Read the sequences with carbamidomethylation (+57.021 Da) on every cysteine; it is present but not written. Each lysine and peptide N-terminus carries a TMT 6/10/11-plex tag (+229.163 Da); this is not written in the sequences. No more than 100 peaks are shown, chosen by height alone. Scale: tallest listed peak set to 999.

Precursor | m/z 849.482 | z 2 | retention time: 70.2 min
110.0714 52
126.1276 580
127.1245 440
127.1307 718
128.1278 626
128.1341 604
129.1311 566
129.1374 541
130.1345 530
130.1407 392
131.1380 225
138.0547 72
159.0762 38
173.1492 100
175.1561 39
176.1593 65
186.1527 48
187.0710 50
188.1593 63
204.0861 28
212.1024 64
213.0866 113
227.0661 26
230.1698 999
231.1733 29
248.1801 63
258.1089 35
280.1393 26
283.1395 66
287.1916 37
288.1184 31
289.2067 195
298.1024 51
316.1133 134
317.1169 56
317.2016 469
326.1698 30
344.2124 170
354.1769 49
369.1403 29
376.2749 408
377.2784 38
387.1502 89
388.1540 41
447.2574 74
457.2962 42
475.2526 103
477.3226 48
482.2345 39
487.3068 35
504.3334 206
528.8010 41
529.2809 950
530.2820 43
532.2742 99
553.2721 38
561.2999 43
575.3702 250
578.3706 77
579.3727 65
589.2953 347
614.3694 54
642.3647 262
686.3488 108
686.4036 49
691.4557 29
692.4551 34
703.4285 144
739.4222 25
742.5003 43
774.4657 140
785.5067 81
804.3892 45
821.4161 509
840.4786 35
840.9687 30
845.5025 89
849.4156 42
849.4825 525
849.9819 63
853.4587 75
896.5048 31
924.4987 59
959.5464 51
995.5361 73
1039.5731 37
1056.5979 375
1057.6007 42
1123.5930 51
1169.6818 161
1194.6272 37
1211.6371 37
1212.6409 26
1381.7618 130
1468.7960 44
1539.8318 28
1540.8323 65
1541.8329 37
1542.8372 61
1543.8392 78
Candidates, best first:
1. SPDLPNAAQAQK - 99%
Chemical formula: C68[13C]8H126N18[15N]2O23; Calculated monoisotopic mass: 1696.9514 Da; Bond coverage: 10 of 11; Source protein: SWI/SNF-related matrix-associated actin-dependent regulator of chromatin subfamily A member 5 (Smarca5, Q91ZW3); Residues: 802-813; Protein's organism: Mus musculus
Fragment assignments:
376.2749  y1
504.3334  y2
575.3702  y3
703.4285  y4
774.4657  y5
845.5025  y6
959.5464  y7
1056.5979  y8
528.8010  y8++
1169.6818  y9
1381.7618  y11
317.2016  b1
529.2809  b3
642.3647  b4
739.4222  b5
853.4587  b6
924.4987  b7
995.5361  b8
1123.5930  b9
1194.6272  b10
487.3068  y2-NH3
686.4036  y4-NH3
1039.5731  y8-NH3
289.2067  a1
614.3694  a4
896.5048  a7
840.4786  prec-H2O++
840.9687  prec-NH3++
849.4825  prec++
212.1024  PN internal
213.0866  PD internal
283.1395  PNA internal
326.1698  PDL internal
354.1769  PNAA internal
482.2345  PNAAQ internal
553.2721  PNAAQA internal
230.1698  tag ion
126.1276  reporter
127.1245  reporter
127.1307  reporter
128.1278  reporter
128.1341  reporter
129.1311  reporter
129.1374  reporter
130.1345  reporter
130.1407  reporter
131.1380  reporter
231.1733  tag ion iso1
377.2784  y1 iso1
530.2820  b3 iso1
849.9819  prec++ iso1
1057.6007  y8 iso1

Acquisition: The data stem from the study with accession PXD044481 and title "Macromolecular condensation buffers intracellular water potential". Source species: Mus musculus. Sample details: material: primary lung fibroblasts; tmt channels: control, hypoosmotic, hyperosmotic, low temperature, high temperature (duplicates) mixed in one run. The proteins had been digested by trypsin. Acquisition details: instrument Q Exactive, fragmentation HCD.